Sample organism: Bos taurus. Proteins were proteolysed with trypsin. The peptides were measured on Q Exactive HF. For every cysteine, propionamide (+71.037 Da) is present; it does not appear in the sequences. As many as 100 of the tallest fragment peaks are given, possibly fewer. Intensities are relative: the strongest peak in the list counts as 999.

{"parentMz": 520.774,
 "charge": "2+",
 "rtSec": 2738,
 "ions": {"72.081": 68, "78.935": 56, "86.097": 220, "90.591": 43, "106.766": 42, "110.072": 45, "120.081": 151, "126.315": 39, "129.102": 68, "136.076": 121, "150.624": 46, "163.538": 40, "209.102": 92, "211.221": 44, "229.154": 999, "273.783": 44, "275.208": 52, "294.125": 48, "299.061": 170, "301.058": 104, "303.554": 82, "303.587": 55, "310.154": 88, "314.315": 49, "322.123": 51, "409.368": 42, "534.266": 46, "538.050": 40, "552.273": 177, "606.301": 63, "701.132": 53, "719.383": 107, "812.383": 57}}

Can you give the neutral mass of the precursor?
Neutral mass = 2 × (m/z − 1.00728) = 1039.533 Da.

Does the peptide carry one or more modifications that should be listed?
No reportable modification.

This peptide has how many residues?
9 residues in total.

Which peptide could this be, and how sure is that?
#1 AHTLEPYPL 0.95

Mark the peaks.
{"86.097": "immonium L/I", "110.072": "immonium H", "136.076": "immonium Y", "209.102": "b2", "229.154": "y2", "310.154": "b3", "534.266": "b5-H2O", "552.273": "b5", "812.383": "b7"}

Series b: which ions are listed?
b2, b3, b5 and b7.

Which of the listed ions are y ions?
y2.